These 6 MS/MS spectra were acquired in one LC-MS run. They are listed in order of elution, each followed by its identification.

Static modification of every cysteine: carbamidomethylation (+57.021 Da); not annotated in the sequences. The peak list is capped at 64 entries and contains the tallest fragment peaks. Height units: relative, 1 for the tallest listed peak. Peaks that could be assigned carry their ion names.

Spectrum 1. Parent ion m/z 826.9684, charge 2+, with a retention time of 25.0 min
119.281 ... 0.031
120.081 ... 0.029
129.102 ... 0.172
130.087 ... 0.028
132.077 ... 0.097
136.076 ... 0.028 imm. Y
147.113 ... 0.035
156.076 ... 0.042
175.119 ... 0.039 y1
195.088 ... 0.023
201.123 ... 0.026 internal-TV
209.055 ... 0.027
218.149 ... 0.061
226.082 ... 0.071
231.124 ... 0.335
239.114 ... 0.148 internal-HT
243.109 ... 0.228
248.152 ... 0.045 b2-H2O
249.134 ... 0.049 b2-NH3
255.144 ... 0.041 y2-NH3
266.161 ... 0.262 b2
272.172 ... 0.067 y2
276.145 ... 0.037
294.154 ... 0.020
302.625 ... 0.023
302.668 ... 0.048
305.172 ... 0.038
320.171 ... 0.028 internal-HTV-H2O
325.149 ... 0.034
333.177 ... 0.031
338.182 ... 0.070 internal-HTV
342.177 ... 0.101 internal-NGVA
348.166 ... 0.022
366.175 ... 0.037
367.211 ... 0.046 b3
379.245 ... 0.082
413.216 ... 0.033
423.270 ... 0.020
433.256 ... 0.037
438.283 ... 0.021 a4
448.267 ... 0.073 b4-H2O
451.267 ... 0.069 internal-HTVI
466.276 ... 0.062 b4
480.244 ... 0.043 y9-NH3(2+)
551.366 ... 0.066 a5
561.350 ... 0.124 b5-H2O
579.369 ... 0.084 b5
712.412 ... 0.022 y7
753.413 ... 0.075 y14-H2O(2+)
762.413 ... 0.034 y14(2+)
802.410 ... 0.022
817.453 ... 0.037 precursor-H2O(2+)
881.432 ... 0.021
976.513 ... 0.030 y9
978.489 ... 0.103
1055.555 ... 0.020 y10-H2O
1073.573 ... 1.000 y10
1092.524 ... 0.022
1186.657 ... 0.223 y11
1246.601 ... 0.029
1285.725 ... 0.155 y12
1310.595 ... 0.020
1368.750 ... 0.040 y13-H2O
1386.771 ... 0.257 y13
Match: KHTVIPTYNGVAVPR picked at isotope +1 - confident
PTMs: none
Share of listed intensity explained: 65%
Organism: Echinococcus multilocularis
Order taken from the database: T7-Y8, N9-V13

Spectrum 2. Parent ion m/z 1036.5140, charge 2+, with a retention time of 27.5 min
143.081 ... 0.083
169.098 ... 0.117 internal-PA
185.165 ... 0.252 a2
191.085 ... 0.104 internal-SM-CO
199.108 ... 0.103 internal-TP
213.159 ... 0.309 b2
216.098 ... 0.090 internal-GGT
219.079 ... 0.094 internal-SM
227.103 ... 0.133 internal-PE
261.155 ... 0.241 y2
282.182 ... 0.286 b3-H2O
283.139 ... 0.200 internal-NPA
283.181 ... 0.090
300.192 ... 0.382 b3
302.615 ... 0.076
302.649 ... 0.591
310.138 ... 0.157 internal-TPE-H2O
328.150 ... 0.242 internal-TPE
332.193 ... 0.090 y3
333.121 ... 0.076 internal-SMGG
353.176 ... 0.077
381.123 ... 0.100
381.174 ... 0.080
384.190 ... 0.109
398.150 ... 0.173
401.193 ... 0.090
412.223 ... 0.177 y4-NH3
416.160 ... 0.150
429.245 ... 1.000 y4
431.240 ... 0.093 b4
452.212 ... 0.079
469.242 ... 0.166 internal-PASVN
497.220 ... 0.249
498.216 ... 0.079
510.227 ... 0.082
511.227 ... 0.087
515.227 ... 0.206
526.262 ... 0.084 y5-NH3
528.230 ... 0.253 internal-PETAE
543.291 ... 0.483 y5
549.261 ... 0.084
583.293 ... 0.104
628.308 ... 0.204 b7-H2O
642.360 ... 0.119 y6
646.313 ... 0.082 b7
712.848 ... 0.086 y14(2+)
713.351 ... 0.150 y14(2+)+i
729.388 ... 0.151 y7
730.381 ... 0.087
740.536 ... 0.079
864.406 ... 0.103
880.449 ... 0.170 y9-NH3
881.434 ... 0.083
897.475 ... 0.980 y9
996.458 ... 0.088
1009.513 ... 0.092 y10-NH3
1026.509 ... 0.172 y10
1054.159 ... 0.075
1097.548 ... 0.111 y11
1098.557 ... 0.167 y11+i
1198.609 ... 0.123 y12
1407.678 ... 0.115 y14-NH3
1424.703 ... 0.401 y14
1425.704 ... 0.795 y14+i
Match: VLSMGGTPETAEPASVNPANK picked at isotope +2 - confident
PTMs: none
Share of listed intensity explained: 74%
Organism: Echinococcus multilocularis
Order taken from the database: V1-L2, G5-T7, P8-E9, P13-A14, N20-K21

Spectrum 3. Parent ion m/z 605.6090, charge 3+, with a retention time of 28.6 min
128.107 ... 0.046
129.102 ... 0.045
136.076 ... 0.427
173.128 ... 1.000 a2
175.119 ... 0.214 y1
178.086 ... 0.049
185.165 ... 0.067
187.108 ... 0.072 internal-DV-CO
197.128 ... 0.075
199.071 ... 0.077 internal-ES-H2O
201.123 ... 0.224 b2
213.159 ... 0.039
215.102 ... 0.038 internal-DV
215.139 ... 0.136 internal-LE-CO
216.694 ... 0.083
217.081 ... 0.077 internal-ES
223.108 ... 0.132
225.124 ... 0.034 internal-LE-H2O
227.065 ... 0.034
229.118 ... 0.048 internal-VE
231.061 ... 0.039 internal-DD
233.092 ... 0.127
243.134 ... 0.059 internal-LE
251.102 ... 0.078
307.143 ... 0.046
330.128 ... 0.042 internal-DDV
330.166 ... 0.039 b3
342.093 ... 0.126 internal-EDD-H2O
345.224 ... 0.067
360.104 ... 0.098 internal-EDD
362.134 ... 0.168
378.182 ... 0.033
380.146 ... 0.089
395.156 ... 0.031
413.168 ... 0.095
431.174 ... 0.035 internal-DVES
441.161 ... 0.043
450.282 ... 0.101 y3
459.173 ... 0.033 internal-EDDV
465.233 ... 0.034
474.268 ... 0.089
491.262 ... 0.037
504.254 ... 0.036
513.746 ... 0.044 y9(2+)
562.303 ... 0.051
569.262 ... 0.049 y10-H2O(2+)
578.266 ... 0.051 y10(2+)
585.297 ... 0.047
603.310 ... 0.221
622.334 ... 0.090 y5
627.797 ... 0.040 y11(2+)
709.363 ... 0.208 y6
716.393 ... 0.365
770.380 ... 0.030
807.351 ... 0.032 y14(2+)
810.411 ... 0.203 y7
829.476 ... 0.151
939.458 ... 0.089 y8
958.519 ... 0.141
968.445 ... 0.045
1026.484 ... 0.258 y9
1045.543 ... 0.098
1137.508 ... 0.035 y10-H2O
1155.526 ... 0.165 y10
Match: SLEDDVESETSGDFKR picked at isotope +1 - confident
PTMs: none
Share of listed intensity explained: 55%
Organism: Echinococcus multilocularis
Order taken from the database: S1-L2, G12-D13, F14-K15

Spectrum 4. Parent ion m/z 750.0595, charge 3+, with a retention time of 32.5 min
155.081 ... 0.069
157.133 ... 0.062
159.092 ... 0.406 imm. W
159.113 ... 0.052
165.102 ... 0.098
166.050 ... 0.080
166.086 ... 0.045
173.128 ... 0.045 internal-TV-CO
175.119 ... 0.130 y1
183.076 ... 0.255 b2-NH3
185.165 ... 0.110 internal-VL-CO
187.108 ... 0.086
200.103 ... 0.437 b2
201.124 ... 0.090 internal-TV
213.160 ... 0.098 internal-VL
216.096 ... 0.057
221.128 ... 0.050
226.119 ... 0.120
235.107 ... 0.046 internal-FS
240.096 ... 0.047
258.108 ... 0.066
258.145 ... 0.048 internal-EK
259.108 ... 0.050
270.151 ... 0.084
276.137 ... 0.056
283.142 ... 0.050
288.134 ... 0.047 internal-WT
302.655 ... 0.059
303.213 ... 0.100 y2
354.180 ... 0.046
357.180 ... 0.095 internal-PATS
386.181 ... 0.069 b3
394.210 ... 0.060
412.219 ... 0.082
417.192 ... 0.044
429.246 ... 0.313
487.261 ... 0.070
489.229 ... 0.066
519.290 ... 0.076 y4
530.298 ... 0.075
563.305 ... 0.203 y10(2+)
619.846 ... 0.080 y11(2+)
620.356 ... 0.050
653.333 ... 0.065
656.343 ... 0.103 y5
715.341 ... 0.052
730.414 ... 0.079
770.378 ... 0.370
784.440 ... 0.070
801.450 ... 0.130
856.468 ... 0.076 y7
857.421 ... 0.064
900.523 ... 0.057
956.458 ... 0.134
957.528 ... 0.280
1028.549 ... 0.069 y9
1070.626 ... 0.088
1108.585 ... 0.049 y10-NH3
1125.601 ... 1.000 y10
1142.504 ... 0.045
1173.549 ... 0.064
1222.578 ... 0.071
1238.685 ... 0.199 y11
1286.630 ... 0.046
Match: AQWTFSSTVLPATSIHSEKR picked at isotope +2 - confident
PTMs: none
Share of listed intensity explained: 52%
Organism: Echinococcus multilocularis
Order taken from the database: A1-Q2, T4-V9, A12-T13, S14-I15, S17-E18

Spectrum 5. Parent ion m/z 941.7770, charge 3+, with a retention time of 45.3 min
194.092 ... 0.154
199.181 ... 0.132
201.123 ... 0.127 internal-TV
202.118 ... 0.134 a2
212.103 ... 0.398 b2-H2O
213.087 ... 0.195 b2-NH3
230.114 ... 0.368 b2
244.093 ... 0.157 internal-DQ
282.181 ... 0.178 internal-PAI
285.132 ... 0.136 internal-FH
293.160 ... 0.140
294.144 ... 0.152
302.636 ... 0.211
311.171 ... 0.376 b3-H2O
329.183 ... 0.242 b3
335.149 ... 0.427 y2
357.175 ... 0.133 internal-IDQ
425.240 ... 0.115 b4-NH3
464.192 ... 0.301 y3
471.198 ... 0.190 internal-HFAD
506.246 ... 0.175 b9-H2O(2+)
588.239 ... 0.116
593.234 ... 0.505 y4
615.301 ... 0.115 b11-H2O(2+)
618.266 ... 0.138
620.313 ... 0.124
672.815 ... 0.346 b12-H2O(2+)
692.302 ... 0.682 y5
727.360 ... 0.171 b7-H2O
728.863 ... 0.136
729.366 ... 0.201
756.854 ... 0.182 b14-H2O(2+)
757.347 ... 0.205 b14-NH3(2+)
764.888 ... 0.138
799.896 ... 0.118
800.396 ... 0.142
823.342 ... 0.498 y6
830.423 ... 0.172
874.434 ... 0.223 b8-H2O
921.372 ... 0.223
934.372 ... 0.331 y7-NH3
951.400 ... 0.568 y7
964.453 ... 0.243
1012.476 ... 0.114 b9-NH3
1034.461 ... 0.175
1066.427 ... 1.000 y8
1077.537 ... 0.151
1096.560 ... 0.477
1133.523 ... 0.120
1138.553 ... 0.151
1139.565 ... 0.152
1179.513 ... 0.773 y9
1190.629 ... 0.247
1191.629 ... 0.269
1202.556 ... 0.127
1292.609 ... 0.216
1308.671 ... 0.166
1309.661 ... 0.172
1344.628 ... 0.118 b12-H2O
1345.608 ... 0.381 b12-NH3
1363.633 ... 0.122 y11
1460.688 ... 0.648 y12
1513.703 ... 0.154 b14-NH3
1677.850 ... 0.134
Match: QTVLSTDFHFADPAIIDQMVEECR picked at isotope +1 - confident
PTMs: only the fixed ones
Share of listed intensity explained: 68%
Organism: Echinococcus multilocularis
Order taken from the database: Q1-T2, L4-D12, A14-I15, C23-R24

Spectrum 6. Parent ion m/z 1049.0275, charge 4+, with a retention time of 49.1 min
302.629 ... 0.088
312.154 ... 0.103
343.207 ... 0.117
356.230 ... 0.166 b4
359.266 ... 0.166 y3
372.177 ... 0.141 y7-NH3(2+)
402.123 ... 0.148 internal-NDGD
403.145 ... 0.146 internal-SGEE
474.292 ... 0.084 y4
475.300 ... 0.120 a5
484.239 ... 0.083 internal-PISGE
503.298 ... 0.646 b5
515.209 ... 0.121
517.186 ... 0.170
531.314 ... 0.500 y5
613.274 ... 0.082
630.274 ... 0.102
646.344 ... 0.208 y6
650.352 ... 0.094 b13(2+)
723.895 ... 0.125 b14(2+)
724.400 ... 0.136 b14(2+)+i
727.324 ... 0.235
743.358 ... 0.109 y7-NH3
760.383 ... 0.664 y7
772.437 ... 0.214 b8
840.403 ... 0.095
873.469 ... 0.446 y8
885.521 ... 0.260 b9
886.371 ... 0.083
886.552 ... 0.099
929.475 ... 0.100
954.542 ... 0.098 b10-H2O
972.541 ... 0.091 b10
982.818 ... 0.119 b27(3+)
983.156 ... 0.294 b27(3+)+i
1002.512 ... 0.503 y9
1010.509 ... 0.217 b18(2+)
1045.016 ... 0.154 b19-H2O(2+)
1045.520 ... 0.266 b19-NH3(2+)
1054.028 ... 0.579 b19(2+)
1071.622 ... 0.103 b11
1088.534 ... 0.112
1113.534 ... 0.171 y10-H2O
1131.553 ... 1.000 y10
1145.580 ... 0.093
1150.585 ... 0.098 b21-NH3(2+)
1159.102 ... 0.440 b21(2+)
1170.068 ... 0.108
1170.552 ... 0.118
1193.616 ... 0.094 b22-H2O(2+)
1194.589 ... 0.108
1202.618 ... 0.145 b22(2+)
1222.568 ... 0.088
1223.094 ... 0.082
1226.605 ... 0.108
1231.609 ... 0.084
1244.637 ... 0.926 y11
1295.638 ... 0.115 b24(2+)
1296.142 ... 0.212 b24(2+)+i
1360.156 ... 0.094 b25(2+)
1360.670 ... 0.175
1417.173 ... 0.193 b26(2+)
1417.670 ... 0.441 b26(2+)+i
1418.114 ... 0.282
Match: KGVAFPTAISVNNFICHYSPISGEENIIEELNDGDLVK picked at isotope +3 - fairly confident
PTMs: only the fixed ones
Share of listed intensity explained: 80%
Organism: Echinococcus multilocularis
Order taken from the database: K1-A4, P6-A8, I15-Y18, P20-I21, G23-E24, L36-K38

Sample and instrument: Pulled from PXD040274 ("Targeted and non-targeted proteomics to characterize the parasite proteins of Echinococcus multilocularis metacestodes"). Taxonomy: Echinococcus multilocularis. The sample: material: metacestode vesicle tissue; method: nanoLC C18, Q Exactive, data-dependent label-free. The protease used was trypsin. Which fragmentation method? HCD.